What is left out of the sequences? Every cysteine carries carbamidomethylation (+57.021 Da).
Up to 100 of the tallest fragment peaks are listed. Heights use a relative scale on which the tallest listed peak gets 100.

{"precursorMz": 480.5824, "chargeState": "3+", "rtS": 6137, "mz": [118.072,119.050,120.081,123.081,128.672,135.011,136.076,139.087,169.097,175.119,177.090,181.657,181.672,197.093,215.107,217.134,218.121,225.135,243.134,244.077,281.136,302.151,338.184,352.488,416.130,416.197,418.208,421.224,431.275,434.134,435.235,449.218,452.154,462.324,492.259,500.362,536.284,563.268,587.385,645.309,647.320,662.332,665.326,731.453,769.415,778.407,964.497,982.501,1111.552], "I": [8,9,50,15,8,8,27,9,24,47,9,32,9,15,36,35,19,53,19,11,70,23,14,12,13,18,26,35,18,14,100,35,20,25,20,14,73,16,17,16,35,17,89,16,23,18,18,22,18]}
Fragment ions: 175.119 (y1+); 338.184 (y2+); 435.235 (y3+); 218.121 (y3++); 536.284 (y4+); 665.326 (y5+); 778.407 (y6+); 982.501 (y8+); 662.332 (b6+); 418.208 (y3-NH3+); 647.320 (y5-H2O+); 964.497 (y8-H2O+); 1111.552 (y9-H2O+); 197.093 (b2-NH3+); 645.309 (b6-NH3+); 243.134 (internal-IE); 302.151 (internal-PFG); 449.218 (internal-PFGF); 120.081 (immonium F); 136.076 (immonium Y)
Assignment: VNPFGFIETPYR
Confidence: 99%
Modifications: none
Calculated mass: 1438.7245 Da
Cleavages seen: 7 of 11
Taxon: Mycobacterium tuberculosis
Neutral mass: 1438.725 Da
Stretches of unproven order: V1-F4, G5-F6

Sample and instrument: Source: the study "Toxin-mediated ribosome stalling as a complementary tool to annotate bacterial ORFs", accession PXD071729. In terms of species, the sample is from Mycobacterium tuberculosis H37Rv. For digestion, trypsin was used. Note that the instrument was Orbitrap Eclipse.